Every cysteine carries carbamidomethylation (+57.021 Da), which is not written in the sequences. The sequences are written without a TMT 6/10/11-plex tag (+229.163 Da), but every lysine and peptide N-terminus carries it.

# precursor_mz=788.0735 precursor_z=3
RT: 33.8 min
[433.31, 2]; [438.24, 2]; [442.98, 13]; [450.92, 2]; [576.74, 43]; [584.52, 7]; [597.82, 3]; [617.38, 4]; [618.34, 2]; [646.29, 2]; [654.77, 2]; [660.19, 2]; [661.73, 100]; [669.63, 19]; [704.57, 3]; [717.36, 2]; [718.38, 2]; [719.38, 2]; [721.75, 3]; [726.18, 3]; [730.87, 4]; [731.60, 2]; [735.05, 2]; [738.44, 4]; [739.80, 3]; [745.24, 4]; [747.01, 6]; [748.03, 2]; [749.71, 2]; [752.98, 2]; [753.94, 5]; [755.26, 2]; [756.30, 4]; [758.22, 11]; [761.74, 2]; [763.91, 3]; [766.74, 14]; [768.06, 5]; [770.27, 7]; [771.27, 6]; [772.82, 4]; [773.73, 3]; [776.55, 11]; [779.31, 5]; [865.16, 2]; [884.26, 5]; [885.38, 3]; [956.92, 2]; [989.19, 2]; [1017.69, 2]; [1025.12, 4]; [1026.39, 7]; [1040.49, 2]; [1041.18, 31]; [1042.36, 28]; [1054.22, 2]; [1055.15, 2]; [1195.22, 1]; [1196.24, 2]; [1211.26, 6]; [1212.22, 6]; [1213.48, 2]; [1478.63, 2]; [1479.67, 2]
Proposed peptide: VGP(ox)P(ox)GSNGNP(ox)GPP(ox)GPP(ox)GPSGK, 0.45; else VGP(ox)P(ox)GSNGNP(ox)GPP(ox)GP(ox)PGPSGK, 0.20; else anything else, 0.35
Neutral mass: 2361.199 Da
What each peak is, taking the likeliest candidate:
[433.31, 2] "unassigned"; [438.24, 2] "unassigned"; [442.98, 13] "y7(2+)"; [450.92, 2] "unassigned"; [576.74, 43] "y10(2+)"; [584.52, 7] "unassigned"; [597.82, 3] "unassigned"; [617.38, 4] "unassigned"; [618.34, 2] "unassigned"; [646.29, 2] "unassigned"; [654.77, 2] "unassigned"; [660.19, 2] "unassigned"; [661.73, 100] "y12(2+)"; [669.63, 19] "unassigned"; [704.57, 3] "unassigned"; [717.36, 2] "unassigned"; [718.38, 2] "y13(2+)"; [719.38, 2] "unassigned"; [721.75, 3] "unassigned"; [726.18, 3] "unassigned"; [730.87, 4] "unassigned"; [731.60, 2] "unassigned"; [735.05, 2] "unassigned"; [738.44, 4] "unassigned"; [739.80, 3] "b14(2+)"; [745.24, 4] "unassigned"; [747.01, 6] "y14(2+)"; [748.03, 2] "unassigned"; [749.71, 2] "unassigned"; [752.98, 2] "unassigned"; [753.94, 5] "unassigned"; [755.26, 2] "unassigned"; [756.30, 4] "b6"; [758.22, 11] "unassigned"; [761.74, 2] "unassigned"; [763.91, 3] "unassigned"; [766.74, 14] "unassigned"; [768.06, 5] "unassigned"; [770.27, 7] "y6-NH3"; [771.27, 6] "unassigned"; [772.82, 4] "unassigned"; [773.73, 3] "unassigned"; [776.55, 11] "unassigned"; [779.31, 5] "b15-H2O(2+)"; [865.16, 2] "unassigned"; [884.26, 5] "y7"; [885.38, 3] "y7 M+1"; [956.92, 2] "unassigned"; [989.19, 2] "unassigned"; [1017.69, 2] "unassigned"; [1025.12, 4] "unassigned"; [1026.39, 7] "unassigned"; [1040.49, 2] "unassigned"; [1041.18, 31] "b9"; [1042.36, 28] "unassigned"; [1054.22, 2] "y9"; [1055.15, 2] "unassigned"; [1195.22, 1] "unassigned"; [1196.24, 2] "unassigned"; [1211.26, 6] "b11"; [1212.22, 6] "b11 M+1"; [1213.48, 2] "unassigned"; [1478.63, 2] "unassigned"; [1479.67, 2] "unassigned"

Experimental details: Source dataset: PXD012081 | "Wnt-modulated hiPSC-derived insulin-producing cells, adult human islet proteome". Organism of origin: Homo sapiens. Sample conditions: run type: fraction series; material: hiPSC-derived pancreatic endocrine cells and adult pancreatic islets (mixed in TMT pool); extract: basic pH reversed-phase peptide fraction. The peptides result from digestion with trypsin. Spectra were acquired by CID fragmentation; the instrument was Orbitrap Fusion. Fragment tolerance: 0.5 m/z.